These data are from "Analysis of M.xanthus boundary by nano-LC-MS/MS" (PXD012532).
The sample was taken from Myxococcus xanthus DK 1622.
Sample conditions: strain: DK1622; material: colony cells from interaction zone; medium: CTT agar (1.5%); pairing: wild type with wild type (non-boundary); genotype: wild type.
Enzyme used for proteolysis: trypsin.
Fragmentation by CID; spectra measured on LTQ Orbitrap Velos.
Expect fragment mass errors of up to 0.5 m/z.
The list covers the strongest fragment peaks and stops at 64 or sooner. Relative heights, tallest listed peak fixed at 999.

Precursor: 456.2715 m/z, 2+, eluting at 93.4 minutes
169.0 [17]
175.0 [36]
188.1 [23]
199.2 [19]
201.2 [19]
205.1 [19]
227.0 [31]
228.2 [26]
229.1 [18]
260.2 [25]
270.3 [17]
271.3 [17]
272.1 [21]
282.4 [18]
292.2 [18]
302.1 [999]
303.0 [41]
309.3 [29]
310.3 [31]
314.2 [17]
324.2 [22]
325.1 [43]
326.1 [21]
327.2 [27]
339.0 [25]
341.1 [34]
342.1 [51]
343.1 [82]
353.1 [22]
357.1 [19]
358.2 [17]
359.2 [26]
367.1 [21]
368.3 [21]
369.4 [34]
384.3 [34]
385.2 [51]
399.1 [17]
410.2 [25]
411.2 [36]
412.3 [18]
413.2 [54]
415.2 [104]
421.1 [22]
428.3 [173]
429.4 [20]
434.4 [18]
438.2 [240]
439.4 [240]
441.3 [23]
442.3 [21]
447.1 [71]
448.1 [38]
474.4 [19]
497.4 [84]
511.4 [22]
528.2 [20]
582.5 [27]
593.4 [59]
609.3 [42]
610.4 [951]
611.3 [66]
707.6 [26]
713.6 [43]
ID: RALGVLPDA (very strong, 99%)
Cleavages seen: 4 of 8
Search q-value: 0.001
Organism: Myxococcus xanthus
Measured neutral mass: 910.528 Da
Peaks accounted for:
169.0 [17] n/a
175.0 [36] n/a
188.1 [23] n/a
199.2 [19] n/a
201.2 [19] n/a
205.1 [19] y(2)
227.0 [31] n/a
228.2 [26] n/a
229.1 [18] n/a
260.2 [25] n/a
270.3 [17] n/a
271.3 [17] n/a
272.1 [21] n/a
282.4 [18] n/a
292.2 [18] n/a
302.1 [999] y(3)
303.0 [41] n/a
309.3 [29] n/a
310.3 [31] n/a
314.2 [17] n/a
324.2 [22] b(3)-NH3
325.1 [43] n/a
326.1 [21] n/a
327.2 [27] n/a
339.0 [25] n/a
341.1 [34] b(3)
342.1 [51] n/a
343.1 [82] n/a
353.1 [22] n/a
357.1 [19] n/a
358.2 [17] n/a
359.2 [26] n/a
367.1 [21] n/a
368.3 [21] n/a
369.4 [34] n/a
384.3 [34] n/a
385.2 [51] n/a
399.1 [17] n/a
410.2 [25] n/a
411.2 [36] n/a
412.3 [18] n/a
413.2 [54] n/a
415.2 [104] y(4)
421.1 [22] n/a
428.3 [173] n/a
429.4 [20] n/a
434.4 [18] n/a
438.2 [240] n/a
439.4 [240] n/a
441.3 [23] n/a
442.3 [21] n/a
447.1 [71] n/a
448.1 [38] n/a
474.4 [19] n/a
497.4 [84] b(5)
511.4 [22] n/a
528.2 [20] n/a
582.5 [27] n/a
593.4 [59] b(6)-NH3
609.3 [42] n/a
610.4 [951] b(6)
611.3 [66] b(6) 13C
707.6 [26] n/a
713.6 [43] n/a